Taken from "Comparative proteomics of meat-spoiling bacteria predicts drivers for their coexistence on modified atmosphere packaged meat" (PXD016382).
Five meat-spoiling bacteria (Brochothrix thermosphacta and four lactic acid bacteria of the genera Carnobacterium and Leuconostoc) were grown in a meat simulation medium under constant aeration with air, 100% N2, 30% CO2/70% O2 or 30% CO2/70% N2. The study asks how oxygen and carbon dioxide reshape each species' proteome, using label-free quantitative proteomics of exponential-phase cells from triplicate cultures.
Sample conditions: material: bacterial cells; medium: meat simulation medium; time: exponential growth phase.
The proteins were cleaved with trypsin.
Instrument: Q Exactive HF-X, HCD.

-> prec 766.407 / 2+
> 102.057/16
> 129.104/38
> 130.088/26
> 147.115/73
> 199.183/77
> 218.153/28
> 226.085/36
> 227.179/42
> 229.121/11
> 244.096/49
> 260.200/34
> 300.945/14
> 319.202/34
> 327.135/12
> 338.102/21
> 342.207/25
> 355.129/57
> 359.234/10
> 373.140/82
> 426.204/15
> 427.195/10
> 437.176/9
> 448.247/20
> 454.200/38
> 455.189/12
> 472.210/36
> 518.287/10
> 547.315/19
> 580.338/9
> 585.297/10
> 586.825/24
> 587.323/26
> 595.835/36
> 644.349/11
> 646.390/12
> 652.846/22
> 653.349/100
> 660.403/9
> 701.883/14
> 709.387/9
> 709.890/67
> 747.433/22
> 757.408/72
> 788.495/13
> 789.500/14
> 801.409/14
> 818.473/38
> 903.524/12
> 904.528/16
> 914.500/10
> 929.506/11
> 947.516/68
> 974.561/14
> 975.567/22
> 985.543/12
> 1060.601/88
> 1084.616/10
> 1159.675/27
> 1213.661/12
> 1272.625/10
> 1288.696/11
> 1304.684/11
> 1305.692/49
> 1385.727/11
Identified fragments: 147.115 y1+, 260.200 y2+, 518.287 y4+, 646.390 y5+, 747.433 y6+, 818.473 y7+, 947.516 y8+, 1060.601 y9+, 1159.675 y10+, 580.338 y10++, 701.883 y12++, 244.096 b2+, 373.140 b3+, 472.210 b4+, 585.297 b5+, 129.104 y1-H2O+, 130.088 y1-NH3+, 929.506 y8-H2O+, 1385.727 y12-NH3+, 226.085 b2-H2O+, 355.129 b3-H2O+, 454.200 b4-H2O+, 102.057 a1+, 757.408 parent-H2O++, 229.121 EV internal
Top candidate: ENEVIEATKEEIK
Est. probability: 0.99
Other candidates: none in contention
Modified residues: none
Calculated mass: 1530.7777 Da
Backbone bonds with an ion: 11 of 12
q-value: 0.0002
Species: Carnobacterium maltaromaticum
Measured neutral mass: 1530.799 Da
Likely interfering peptide: ILDQSADKIVETAK, charge 2, m/z 765.93; its peaks: 218.153 y2+, 227.179 b2+, 319.202 y3+, 342.207 b3+, 448.247 y4+, 547.315 y5+, 660.403 y6+, 788.495 y7+, 903.524 y8+, 974.561 y9+, 1304.684 y12+